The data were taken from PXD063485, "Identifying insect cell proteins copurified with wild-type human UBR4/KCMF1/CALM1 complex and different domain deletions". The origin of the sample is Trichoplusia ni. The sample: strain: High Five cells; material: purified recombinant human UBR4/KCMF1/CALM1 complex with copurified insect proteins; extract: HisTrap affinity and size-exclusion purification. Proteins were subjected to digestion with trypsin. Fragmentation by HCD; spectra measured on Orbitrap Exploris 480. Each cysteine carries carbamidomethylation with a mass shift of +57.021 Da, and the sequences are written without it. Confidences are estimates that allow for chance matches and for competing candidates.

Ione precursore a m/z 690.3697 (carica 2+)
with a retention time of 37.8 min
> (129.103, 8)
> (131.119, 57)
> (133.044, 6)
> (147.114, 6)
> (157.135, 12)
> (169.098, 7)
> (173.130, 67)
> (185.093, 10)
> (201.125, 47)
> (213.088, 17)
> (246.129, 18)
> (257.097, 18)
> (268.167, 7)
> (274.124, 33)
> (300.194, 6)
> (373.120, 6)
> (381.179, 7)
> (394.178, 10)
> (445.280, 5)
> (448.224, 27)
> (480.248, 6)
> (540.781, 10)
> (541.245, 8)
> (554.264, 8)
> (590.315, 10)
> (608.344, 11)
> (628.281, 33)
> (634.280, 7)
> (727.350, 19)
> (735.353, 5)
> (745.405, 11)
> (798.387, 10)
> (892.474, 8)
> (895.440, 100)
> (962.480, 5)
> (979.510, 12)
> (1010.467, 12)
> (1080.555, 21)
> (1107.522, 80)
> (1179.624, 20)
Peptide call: TVVTSFHYLNAK
Assignment confidence: secure
Modifications: none
Elemental formula: C64H98N16O18
Calculated mass: 1378.7245 Da
Mass error: +0.3 ppm
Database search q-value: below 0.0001
Peak assignments: 173.130 = a2, 201.125 = b2, 1080.555 = y9, 1179.624 = y10, 979.510 = y8, 745.405 = y6, 608.344 = y5, 540.781 = y9(2+), 590.315 = y10(2+), 892.474 = y7, 129.103 = y1-18, 147.114 = y1, 300.194 = b3, 445.280 = y4, 962.480 = y8-17